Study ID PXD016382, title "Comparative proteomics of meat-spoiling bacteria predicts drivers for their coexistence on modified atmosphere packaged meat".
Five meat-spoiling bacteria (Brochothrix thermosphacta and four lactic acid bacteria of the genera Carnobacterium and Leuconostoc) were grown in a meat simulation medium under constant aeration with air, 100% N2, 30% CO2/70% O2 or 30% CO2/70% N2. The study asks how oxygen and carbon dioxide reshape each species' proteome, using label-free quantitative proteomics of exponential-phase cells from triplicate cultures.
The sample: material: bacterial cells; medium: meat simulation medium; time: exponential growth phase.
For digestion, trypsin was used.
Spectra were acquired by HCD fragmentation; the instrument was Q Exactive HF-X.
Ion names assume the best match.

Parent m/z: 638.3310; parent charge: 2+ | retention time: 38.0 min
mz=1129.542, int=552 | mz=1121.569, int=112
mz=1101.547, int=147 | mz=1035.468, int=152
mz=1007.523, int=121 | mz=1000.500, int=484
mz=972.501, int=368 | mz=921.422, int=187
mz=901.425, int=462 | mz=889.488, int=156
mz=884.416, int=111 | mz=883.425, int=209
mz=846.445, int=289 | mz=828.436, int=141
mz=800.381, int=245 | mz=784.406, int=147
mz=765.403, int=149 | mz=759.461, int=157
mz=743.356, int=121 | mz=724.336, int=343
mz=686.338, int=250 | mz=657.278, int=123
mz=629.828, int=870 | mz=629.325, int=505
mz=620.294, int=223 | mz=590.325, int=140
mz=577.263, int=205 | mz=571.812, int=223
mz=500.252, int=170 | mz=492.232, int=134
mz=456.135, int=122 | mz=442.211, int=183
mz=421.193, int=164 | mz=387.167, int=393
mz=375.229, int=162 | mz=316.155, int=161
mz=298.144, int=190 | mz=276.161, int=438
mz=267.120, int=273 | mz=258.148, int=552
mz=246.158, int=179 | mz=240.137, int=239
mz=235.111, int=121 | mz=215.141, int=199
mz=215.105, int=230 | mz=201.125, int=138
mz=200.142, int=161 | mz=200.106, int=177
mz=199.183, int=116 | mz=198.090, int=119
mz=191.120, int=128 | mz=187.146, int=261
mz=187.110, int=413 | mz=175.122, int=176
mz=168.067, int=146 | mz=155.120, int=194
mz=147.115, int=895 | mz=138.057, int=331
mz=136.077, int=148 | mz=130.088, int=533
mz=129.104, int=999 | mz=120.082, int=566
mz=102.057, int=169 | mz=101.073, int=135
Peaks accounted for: E immonium 102.057 | y1-H2O 129.104 | y1-NH3 130.088 | y1 147.115 | y2-H2O 258.148 | y2 276.161 | y3 375.229 | b3 387.167 | b8-H2O²⁺ 442.211 | b4 500.252 | y6 590.325 | precursor-H2O²⁺ 629.325 | b5 686.338 | b6 743.356 | b7 800.381 | b8-H2O 883.425 | y8 889.488 | b8 901.425 | a9 972.501 | b9 1000.500 | y10-H2O 1101.547 | b10 1129.542
Peptide: RDDIWGGTVEK (confidence 0.99)
PTMs: none; Monoisotopic mass: 1274.6255 Da; Precursor mass error: +17.2 ppm; Share of listed intensity explained: 48%; Backbone bonds with an ion: 8 of 10; Residues the ladder does not order: R1-D3